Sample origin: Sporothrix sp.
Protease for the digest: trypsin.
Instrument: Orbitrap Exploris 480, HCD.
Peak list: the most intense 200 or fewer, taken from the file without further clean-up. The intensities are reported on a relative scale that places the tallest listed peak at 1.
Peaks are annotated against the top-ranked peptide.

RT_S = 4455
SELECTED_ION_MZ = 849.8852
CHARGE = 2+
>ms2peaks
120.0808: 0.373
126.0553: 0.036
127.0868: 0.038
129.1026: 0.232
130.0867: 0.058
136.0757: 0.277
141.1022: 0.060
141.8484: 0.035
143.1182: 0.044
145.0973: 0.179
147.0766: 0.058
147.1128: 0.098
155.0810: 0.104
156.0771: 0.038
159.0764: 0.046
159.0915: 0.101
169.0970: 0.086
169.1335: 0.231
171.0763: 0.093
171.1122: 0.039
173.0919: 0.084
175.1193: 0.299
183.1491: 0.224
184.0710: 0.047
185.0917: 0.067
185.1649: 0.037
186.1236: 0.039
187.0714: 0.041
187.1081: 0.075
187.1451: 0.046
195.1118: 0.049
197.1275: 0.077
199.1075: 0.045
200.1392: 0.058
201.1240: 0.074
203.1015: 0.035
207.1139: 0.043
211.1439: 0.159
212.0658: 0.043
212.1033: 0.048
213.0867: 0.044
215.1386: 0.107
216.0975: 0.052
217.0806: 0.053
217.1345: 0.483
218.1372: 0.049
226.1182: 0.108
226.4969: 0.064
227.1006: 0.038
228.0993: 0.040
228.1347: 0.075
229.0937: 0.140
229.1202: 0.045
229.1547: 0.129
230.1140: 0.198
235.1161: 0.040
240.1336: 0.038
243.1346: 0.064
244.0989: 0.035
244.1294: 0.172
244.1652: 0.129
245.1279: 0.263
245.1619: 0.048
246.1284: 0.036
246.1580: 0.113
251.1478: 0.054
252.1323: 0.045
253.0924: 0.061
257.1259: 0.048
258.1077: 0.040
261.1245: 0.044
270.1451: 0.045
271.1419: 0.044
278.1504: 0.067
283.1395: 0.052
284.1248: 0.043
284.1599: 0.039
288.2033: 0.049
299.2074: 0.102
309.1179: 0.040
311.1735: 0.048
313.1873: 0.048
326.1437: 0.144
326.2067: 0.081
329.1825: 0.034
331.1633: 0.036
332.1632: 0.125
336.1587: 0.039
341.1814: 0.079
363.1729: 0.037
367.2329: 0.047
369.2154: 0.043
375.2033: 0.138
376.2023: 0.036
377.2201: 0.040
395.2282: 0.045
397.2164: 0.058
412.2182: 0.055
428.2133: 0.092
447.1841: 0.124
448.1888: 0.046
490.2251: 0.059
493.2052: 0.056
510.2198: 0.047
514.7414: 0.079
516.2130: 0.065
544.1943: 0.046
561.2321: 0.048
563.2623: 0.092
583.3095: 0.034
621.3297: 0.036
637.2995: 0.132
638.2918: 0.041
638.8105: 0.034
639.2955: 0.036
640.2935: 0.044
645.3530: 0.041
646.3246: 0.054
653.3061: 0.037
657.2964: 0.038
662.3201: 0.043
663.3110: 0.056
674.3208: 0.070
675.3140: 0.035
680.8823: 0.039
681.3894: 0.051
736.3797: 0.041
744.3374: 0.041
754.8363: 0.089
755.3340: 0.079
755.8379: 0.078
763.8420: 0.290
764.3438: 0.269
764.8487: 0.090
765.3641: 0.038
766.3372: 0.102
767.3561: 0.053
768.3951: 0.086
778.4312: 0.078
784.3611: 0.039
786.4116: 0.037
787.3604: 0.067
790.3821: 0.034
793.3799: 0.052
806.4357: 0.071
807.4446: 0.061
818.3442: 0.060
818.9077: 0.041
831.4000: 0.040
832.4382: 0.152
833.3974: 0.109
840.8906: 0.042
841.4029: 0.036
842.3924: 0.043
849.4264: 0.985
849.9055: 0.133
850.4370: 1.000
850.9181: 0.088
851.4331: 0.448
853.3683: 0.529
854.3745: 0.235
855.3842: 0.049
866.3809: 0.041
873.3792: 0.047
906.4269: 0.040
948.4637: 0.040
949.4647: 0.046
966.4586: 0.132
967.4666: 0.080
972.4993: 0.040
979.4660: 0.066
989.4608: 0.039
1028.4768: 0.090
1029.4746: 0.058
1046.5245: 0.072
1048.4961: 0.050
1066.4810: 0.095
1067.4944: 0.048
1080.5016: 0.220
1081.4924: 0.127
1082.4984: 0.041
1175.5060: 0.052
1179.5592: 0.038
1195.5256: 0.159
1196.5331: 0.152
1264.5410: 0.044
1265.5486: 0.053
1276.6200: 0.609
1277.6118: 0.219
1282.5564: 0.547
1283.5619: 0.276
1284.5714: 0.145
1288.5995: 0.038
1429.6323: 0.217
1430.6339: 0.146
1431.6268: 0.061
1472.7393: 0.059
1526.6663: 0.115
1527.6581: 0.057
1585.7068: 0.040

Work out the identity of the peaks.
y1 +R (175.1193) | y2 +A (246.1580) | y3 +E (375.2033) | y4 +D (490.2251) | y5 +F (637.2995) | y6 +E (766.3372) | y7 +S (853.3683) | y8 +L (966.4586) | y9 +N (1080.5016) | y10 +D (1195.5256) | y11 +S (1282.5564) | y12 +F (1429.6323) | y13 +P (1526.6663) | y13 2+ (763.8420) | b2 +TA (173.0919) | b3 +P (270.1451) | y11-H2O (1264.5410) | y11-NH3 (1265.5486) | y13-H2O 2+ (754.8363) | b2-H2O (155.0810) | b3-H2O (252.1323) | a2 (145.0973) | precursor-H2O 2+ (840.8906) | internal PFS (332.1632) | internal PFSDN (561.2321) | imm. F (120.0808) | y13-H2O 2+ isotope (755.3340) | y13-H2O 2+ 2nd isotope (755.8379) | y13 2+ isotope (764.3438) | y13 2+ 2nd isotope (764.8487) | y7 isotope (854.3745) | y7 2nd isotope (855.3842) | y8 isotope (967.4666) | y10 isotope (1196.5331) | y11 isotope (1283.5619) | y11 2nd isotope (1284.5714) | y12 isotope (1430.6339) | y12 2nd isotope (1431.6268) | y13 isotope (1527.6581)

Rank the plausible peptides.
* TAPFSDNLSEFDEAR (prob. 0.99)

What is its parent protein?
Tubulin gamma chain (TUB4, A0ABP0DIT8, Sporothrix epigloea), residues 417 to 431.

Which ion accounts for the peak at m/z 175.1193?
m/z 175.1193: y1, the last residue (R), charge 1+.

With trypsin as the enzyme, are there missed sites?
No, none.

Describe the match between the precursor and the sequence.
Taking 849.8839 as the calculated m/z, the error equals +1.5 ppm.